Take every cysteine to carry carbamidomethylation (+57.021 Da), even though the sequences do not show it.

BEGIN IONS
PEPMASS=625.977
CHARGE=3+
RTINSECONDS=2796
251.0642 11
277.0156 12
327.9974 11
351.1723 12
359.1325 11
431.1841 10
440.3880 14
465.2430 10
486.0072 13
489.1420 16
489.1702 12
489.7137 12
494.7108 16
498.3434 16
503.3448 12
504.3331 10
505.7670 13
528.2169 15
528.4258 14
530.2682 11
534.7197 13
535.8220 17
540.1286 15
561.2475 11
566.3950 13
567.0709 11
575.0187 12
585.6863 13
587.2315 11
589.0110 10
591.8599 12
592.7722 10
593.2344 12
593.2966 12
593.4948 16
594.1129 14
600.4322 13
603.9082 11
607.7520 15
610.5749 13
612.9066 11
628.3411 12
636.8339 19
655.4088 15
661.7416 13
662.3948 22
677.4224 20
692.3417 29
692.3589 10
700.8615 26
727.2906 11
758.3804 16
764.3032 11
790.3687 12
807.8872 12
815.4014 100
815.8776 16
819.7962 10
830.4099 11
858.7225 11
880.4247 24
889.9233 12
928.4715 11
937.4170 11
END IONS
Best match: VFNDQSASDHIVQFLR 0.90
Mods: none
Elemental formula: C83H126N24O26
Matched intensity: 26%
Bond coverage: 5 of 15
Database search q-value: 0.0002
Order taken from the database: V1-F2, S6-I11, V12-R16
Peak identities: 815.4014 (y14++), 700.8615 (y12++), 880.4247 (y15-NH3++), 662.3948 (y5), 636.8339 (y11++), 758.3804 (y13++), 505.7670 (y8-NH3++), 587.2315 (b5-NH3), 692.3589 (y12-NH3++), 465.2430 (internal DHIV)

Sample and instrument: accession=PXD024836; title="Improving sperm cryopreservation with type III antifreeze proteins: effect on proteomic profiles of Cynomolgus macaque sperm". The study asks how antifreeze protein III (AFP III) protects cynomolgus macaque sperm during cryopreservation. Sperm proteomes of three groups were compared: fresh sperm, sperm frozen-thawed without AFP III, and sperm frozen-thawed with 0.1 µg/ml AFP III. Conditions of this sample: organism: Macaca fascicularis; material: sperm. Proteins were cut into peptides with trypsin. Spectra from timsTOF Pro.